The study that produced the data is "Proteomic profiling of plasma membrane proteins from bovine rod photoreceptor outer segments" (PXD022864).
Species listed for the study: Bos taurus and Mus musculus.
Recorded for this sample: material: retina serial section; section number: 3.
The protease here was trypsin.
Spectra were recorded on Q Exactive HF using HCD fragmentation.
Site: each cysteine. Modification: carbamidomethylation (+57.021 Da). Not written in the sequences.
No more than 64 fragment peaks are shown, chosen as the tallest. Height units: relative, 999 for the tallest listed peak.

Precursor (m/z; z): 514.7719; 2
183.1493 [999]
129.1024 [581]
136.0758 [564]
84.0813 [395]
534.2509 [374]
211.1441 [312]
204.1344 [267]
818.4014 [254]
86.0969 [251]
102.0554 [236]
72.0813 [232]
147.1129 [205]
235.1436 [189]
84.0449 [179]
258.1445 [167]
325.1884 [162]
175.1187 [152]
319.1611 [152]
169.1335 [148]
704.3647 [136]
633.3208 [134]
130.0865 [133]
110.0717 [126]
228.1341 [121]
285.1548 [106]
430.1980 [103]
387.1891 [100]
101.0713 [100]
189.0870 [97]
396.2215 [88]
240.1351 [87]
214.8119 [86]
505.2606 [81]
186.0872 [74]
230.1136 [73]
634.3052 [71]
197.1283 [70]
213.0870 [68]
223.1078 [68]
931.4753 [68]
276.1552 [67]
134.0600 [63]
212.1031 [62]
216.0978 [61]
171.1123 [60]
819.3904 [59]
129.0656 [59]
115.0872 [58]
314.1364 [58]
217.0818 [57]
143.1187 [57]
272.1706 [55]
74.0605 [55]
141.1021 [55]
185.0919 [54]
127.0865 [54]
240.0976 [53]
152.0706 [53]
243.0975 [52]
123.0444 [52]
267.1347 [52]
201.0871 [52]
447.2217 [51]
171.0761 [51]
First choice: PLNAVSQDGK
Probability: 99%
Mods: none | Chemical formula: C43H73N13O16 | Monoisotopic mass: 1027.5298 Da | Explained intensity: 65% | Precursor neutral mass: 1027.529 Da
Ion assignments:
183.1493 [999] a2
129.1024 [581] y1-H2O
136.0758 [564] ?
84.0813 [395] immonium K-NH3
534.2509 [374] y5
211.1441 [312] b2
204.1344 [267] y2
818.4014 [254] y8
86.0969 [251] immonium L/I
102.0554 [236] ?
72.0813 [232] immonium V
147.1129 [205] y1
235.1436 [189] ?
84.0449 [179] immonium Q-NH3
258.1445 [167] internal AVS
325.1884 [162] b3
175.1187 [152] ?
319.1611 [152] y3
169.1335 [148] ?
704.3647 [136] y7
633.3208 [134] y6
130.0865 [133] y1-NH3
110.0717 [126] ?
228.1341 [121] internal LN
285.1548 [106] internal NAV
430.1980 [103] y4-NH3
387.1891 [100] ?
101.0713 [100] immonium Q
189.0870 [97] ?
396.2215 [88] b4
240.1351 [87] internal AVS-H2O
214.8119 [86] ?
505.2606 [81] ?
186.0872 [74] internal NA
230.1136 [73] ?
634.3052 [71] ?
197.1283 [70] ?
213.0870 [68] ?
223.1078 [68] ?
931.4753 [68] y9
276.1552 [67] ?
134.0600 [63] ?
212.1031 [62] ?
216.0978 [61] internal SQ
171.1123 [60] internal AV
819.3904 [59] ?
129.0656 [59] ?
115.0872 [58] ?
314.1364 [58] ?
217.0818 [57] ?
143.1187 [57] internal AV-CO
272.1706 [55] ?
74.0605 [55] ?
141.1021 [55] ?
185.0919 [54] ?
127.0865 [54] ?
240.0976 [53] ?
152.0706 [53] ?
243.0975 [52] ?
123.0444 [52] ?
267.1347 [52] ?
201.0871 [52] ?
447.2217 [51] y4
171.0761 [51] ?